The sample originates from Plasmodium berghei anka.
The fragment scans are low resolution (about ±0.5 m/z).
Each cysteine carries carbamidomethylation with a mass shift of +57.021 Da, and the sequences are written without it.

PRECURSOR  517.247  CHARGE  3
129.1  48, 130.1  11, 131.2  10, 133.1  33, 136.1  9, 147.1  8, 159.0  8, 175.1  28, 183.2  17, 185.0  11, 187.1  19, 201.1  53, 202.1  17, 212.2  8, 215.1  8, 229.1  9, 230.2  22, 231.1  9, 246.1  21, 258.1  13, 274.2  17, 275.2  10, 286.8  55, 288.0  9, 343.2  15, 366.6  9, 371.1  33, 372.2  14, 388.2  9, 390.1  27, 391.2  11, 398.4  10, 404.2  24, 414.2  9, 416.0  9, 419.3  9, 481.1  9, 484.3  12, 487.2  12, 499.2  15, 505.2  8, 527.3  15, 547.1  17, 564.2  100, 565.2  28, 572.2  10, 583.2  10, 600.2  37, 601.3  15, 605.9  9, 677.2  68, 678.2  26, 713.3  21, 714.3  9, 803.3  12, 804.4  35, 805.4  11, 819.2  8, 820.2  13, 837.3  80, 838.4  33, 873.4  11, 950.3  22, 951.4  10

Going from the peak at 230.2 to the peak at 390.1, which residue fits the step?
Observed 159.9, residue mass 160.0, matched to cysteine (C) with carbamidomethylation.

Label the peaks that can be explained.
175.1: y1 +R
404.2: y3 +ND
564.2: y4 +C
677.2: y5 +I
837.3: y6 +C
419.3: y6 2+
950.3: y7 +I
230.2: b2 +TK
390.1: b3 +C
487.2: b4 +P
600.2: b5 +I
713.3: b6 +I
873.4: b7 +C
547.1: y4-NH3
583.2: b5-NH3
565.2: y4 13C
601.3: b5 13C
678.2: y5 13C
714.3: b6 13C
838.4: y6 13C
951.4: y7 13C

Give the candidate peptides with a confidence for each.
TKCPIICICNDR
Estimated confidence: 99%
Other contenders: none

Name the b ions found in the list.
b2, b3, b4, b5, b6 and b7.

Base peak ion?
That peak, m/z 564.2, is y4: the last 4 residues (CNDR), charge 1+.